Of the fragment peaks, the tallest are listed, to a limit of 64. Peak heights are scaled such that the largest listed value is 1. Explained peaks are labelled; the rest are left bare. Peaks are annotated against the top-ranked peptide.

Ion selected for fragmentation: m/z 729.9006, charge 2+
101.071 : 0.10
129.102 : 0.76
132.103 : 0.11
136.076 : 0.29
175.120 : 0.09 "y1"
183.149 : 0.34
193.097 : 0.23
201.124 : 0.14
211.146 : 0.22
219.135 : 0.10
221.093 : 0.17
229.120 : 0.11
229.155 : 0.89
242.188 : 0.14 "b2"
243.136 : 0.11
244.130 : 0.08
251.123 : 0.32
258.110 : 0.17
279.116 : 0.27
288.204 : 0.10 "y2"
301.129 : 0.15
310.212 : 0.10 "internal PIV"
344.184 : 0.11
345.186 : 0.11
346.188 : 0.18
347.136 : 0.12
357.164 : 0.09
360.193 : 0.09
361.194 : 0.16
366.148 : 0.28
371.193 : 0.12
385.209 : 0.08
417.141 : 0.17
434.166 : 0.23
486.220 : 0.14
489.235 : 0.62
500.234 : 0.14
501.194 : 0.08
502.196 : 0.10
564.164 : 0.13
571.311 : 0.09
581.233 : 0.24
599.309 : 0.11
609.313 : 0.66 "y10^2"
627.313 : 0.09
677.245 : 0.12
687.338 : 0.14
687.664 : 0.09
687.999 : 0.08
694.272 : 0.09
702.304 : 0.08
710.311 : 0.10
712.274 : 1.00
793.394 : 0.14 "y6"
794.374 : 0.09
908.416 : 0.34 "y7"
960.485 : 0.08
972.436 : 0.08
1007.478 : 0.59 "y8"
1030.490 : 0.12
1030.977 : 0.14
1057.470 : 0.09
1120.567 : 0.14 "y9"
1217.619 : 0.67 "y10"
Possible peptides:
1. KLPIVDEDFNLR	firm, 99%
Modifications: none
Chemical formula: C66H107N17O20
Calculated monoisotopic mass: 1457.7878 Da
Intensity explained: 22%
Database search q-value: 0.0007
Source protein: Inosine-5'-monophosphate dehydrogenase (guaB, A0A1M6CIL3)

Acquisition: enzyme=trypsin. Spectra from Orbitrap Exploris 480, fragmentation method HCD.